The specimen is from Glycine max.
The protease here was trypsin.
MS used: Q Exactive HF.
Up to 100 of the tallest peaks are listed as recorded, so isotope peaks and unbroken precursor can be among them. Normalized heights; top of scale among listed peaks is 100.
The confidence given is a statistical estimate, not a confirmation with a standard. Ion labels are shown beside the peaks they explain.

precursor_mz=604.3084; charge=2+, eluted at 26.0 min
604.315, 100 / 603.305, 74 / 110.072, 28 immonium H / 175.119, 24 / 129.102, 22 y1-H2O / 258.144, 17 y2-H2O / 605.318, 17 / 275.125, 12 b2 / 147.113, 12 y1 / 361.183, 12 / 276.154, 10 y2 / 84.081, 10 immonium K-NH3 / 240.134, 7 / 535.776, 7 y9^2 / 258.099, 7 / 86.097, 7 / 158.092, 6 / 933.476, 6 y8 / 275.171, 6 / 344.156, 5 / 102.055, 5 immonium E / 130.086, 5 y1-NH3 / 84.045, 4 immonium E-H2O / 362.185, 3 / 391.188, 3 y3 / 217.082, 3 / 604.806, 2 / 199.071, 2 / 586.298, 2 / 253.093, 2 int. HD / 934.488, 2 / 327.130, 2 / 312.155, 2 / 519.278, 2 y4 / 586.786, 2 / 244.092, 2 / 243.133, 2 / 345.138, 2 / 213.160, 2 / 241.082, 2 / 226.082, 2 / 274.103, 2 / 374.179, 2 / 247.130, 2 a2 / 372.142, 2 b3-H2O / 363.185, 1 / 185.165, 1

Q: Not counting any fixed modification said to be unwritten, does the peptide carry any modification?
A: No, none.

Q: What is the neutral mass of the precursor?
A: 1206.602 Da, the result of (m/z minus 1.00728) times 2.

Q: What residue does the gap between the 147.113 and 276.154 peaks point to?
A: The gap equals 129.041 and corresponds to glutamate (E), which has a residue mass of 129.043.

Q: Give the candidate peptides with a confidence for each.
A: HHDVTVKDEK [near certain, 99%]

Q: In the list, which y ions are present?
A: y1, y2, y3, y4, y8 and y9.

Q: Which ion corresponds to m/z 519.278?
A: The m/z 519.278 peak is y4, meaning the last 4 residues (KDEK), charge 1+.

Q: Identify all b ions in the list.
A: b2.

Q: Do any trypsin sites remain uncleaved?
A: 1 altogether: after K7.